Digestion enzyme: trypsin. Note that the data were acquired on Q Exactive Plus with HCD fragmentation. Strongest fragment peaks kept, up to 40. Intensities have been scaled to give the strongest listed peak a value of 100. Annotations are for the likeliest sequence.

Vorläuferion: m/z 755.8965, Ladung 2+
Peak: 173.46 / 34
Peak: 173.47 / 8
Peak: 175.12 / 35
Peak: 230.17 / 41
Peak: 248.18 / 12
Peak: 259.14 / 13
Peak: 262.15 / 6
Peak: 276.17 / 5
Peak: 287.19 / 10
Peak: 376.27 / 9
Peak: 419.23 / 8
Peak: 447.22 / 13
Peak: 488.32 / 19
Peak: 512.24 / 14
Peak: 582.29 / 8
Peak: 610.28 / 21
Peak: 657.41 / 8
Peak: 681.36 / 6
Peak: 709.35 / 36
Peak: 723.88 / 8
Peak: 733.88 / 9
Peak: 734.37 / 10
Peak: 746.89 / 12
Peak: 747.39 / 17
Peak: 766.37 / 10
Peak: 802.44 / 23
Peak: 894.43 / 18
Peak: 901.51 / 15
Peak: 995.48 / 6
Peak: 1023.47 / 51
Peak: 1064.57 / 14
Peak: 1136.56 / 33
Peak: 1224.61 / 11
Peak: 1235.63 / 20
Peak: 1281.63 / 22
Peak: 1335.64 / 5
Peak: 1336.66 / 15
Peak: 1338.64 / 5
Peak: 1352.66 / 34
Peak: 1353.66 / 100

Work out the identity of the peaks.
175.12 -> y1 | 276.17 -> y2 | 488.32 -> y4 | 802.44 -> y7 | 901.51 -> y8 | 1064.57 -> y9 | 1224.61 -> y10 | 287.19 -> b1 | 447.22 -> b2 | 610.28 -> b3 | 709.35 -> b4 | 766.37 -> b5 | 894.43 -> b6 | 1023.47 -> b7 | 1136.56 -> b8 | 1235.63 -> b9 | 259.14 -> y2-NH3 | 419.23 -> a2 | 582.29 -> a3 | 681.36 -> a4 | 995.48 -> a7 | 746.89 -> parent-H2O++ | 747.39 -> parent-NH3++ | 230.17 -> intact tag

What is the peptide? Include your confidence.
[TMT6plex]-GC[Carbamidomethyl]YVGQELVTR, secure

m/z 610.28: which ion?
m/z 610.28 is due to b3, that is, the first 3 residues (GCY), charge 1+.

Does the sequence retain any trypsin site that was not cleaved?
No missed cleavages.

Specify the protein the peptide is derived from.
Iron-sulfur cluster assembly factor IBA57 homolog, mitochondrial (CTHT_0070650, G0SHN3, Chaetomium thermophilum), residues 303 to 313.

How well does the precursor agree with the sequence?
Calculated m/z: 755.8979; error: -1.9 ppm.